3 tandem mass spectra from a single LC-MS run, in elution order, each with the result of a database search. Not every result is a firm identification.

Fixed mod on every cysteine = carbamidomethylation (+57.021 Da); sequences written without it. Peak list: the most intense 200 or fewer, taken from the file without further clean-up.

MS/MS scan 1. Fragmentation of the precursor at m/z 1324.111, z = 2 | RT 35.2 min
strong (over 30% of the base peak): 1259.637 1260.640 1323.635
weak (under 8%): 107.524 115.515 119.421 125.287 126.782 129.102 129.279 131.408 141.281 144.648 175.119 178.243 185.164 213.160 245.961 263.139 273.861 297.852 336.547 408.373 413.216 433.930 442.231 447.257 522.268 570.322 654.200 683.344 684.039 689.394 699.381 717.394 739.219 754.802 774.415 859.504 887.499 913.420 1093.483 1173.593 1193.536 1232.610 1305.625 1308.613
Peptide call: unassigned
Measured neutral mass: 2646.207 Da

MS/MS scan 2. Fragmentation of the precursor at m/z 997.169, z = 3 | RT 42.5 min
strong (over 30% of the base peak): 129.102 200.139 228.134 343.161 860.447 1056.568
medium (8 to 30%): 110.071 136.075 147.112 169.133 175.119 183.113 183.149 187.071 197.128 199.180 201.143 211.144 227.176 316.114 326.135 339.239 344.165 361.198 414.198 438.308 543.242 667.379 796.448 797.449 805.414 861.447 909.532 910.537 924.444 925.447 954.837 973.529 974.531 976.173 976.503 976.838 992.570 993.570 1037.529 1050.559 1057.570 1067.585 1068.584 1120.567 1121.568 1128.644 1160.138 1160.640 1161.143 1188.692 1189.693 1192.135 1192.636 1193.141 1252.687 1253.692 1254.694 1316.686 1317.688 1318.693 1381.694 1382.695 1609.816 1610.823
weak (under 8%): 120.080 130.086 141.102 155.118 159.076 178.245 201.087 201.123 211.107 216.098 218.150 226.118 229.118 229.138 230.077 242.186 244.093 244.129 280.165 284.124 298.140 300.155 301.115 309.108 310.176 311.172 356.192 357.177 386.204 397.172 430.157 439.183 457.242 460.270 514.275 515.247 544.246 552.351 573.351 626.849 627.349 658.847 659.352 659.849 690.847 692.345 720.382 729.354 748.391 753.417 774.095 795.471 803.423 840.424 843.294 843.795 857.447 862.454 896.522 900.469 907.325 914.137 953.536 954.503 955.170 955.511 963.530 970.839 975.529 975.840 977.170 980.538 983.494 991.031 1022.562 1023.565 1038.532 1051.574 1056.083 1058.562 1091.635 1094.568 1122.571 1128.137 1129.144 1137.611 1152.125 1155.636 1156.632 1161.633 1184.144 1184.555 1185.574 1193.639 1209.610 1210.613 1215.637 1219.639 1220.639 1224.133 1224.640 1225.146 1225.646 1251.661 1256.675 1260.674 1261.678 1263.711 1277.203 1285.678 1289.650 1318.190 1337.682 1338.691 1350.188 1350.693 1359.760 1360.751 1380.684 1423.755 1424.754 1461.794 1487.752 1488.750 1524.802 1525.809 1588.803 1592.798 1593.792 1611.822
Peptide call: NIDAEPIKVNDKTGNPVM(+15.99)IGMM(+31.99)LVWR
Confidence in the match: 45%
Alternative assignments: NIDAEPIKVNDKTGNPVM(+15.99)IGM(+31.99)MLVWR (prob. 45%)
The site of the modification is ambiguous.
Measured neutral mass: 2988.485 Da
What each peak is, assuming the first: y_1+ 175.119, y_2+ 361.198, y_3+ 460.270, y_4+ 573.351, y_7+ 924.444, y_8+ 1037.529, y_9+ 1184.555, y_11+ 1380.684, y_11++ 690.847, y_21++ 1224.133, y_24++ 1381.694, b_2+ 228.134, b_3+ 343.161, b_4+ 414.198, b_5+ 543.242, b_9+ 980.538, b_11+ 1209.610, b_14++ 748.391, b_15+ 1609.816, b_15++ 805.414, y_9-CH4SO+ 1120.567, y_10-CH4SO+ 1219.639, y_11-CH4SO+ 1316.686, y_11-CH4SO++ 658.847, y_13-CH4SO+ 1487.752, y_14-CH4SO+ 1588.803, y_21-CH4SO++ 1192.135, b_2-NH3+ 211.107, b_3-NH3+ 326.135, b_4-NH3+ 397.172, b_15-NH3+ 1592.798, a_2+ 200.139, a_4+ 386.204, a_5+ 515.247, precursor-CH4SO+++ 975.840, internal AEP 298.140, internal IDA 300.155, internal NPV 311.172, internal DAE 316.114, internal PIK 339.239, internal PVM(+15.99) 344.165, internal PIKV 438.308, internal KVND 457.242, internal PIKVN 552.351, internal PIKVND 667.379, a_2+ iso1 201.143, b_2+ iso1 229.138, b_5+ iso1 544.246, y_11-CH4SO++ iso1 659.352, y_11-CH4SO++ iso2 659.849, y_7+ iso1 925.447, precursor-CH4SO+++ iso1 976.173, precursor-CH4SO+++ iso2 976.503, precursor-CH4SO+++ iso3 976.838, y_8+ iso1 1038.532, y_9-CH4SO+ iso1 1121.568, y_9-CH4SO+ iso2 1122.571, y_21-CH4SO++ iso1 1192.636, y_21-CH4SO++ iso2 1193.141, y_21-CH4SO++ iso3 1193.639, b_11+ iso1 1210.613, y_10-CH4SO+ iso1 1220.639, y_21++ iso1 1224.640, y_21++ iso2 1225.146, y_21++ iso3 1225.646, y_11-CH4SO+ iso1 1317.688, y_11-CH4SO+ iso2 1318.693, y_13-CH4SO+ iso1 1488.750, b_15-NH3+ iso1 1593.792, b_15+ iso1 1610.823, b_15+ iso2 1611.822

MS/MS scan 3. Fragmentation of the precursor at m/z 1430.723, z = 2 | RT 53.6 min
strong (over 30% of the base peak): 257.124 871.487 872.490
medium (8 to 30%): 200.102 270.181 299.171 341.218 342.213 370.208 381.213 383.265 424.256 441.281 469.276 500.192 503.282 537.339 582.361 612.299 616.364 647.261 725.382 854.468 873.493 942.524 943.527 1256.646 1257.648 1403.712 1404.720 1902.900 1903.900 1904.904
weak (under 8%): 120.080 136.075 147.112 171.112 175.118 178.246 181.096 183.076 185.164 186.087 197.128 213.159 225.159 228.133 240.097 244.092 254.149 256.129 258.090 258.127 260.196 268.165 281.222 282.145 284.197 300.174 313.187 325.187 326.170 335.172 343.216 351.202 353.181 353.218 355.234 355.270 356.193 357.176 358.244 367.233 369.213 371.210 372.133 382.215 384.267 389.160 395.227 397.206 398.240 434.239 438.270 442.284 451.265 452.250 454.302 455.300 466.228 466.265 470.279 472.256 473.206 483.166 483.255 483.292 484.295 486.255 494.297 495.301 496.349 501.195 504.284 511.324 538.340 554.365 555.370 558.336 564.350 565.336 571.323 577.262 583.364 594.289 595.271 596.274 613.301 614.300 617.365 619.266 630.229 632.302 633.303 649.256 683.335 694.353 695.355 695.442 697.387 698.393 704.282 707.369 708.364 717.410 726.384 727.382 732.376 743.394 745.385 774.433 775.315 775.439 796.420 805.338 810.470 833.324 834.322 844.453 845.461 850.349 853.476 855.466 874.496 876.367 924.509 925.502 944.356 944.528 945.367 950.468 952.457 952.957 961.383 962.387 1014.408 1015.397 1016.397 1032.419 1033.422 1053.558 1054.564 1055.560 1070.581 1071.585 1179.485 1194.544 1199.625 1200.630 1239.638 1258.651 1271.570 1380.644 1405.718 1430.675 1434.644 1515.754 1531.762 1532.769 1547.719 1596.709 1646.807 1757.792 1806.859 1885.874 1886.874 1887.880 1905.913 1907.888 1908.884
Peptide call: none found
Measured neutral mass: 2859.431 Da

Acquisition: The sample derives from Prevotella intermedia ATCC 25611 = DSM 20706. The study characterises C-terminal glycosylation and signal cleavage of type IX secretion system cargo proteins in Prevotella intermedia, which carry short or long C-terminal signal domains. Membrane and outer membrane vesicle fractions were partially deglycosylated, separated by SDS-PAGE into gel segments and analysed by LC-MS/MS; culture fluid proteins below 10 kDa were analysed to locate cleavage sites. The sample: strain: ATCC 25611; medium: brain-heart infusion and tryptic soy broth with hemin, vitamin K and cysteine; time: 24 h growth. Cleavage enzyme: trypsin. Measurements were performed with Orbitrap Fusion Lumos as the instrument.